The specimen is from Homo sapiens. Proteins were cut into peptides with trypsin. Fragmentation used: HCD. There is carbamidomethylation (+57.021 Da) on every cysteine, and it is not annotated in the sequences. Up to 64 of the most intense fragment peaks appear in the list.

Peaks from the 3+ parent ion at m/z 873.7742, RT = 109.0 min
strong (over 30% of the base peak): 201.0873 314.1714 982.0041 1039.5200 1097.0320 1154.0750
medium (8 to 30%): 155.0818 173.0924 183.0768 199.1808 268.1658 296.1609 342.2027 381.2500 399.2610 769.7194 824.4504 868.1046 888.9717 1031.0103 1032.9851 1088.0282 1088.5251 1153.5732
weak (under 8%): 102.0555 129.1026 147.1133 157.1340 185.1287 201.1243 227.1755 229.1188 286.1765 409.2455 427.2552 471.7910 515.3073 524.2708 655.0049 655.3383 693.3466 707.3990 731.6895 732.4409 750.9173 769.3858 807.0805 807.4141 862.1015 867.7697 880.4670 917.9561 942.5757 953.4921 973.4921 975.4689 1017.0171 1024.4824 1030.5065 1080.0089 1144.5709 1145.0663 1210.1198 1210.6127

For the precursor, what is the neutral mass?
2618.301 Da, calculated as (m/z − 1.00728) × 3.

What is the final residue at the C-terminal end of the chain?
K, that is, lysine.

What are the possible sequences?
EALIDN(deam)GEEFSGRGNSPISQRITK - 0.99

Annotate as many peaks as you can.
147.1133	y1
732.4409	y6
942.5757	y8
471.7910	y8^2
515.3073	y9^2
707.3990	y13^2
750.9173	y14^2
824.4504	y15^2
888.9717	y16^2
953.4921	y17^2
982.0041	y18^2
1039.5200	y19^2
1097.0320	y20^2
1153.5732	y21^2
769.3858	y21^3
1210.1198	y22^2
807.0805	y22^3
201.0873	b2
314.1714	b3
427.2552	b4
129.1026	y1-H2O
880.4670	y16-NH3^2
973.4921	y18-NH3^2
1030.5065	y19-H2O^2
1031.0103	y19-NH3^2
1088.0282	y20-H2O^2
1088.5251	y20-NH3^2
1144.5709	y21-H2O^2
1145.0663	y21-NH3^2
183.0768	b2-H2O
296.1609	b3-H2O
409.2455	b4-H2O
524.2708	b5-H2O
102.0555	a1
173.0924	a2
286.1765	a3
399.2610	a4
867.7697	precursor-H2O^3
868.1046	precursor-NH3^3
157.1340	internal-AL-CO
185.1287	internal-AL
199.1808	internal-LI-CO
201.1243	internal-IS
227.1755	internal-LI
229.1188	internal-ID
342.2027	internal-LID
769.7194	y21^3 M+1
807.4141	y22^3 M+1
1154.0750	y21^2 M+1
1210.6127	y22^2 M+1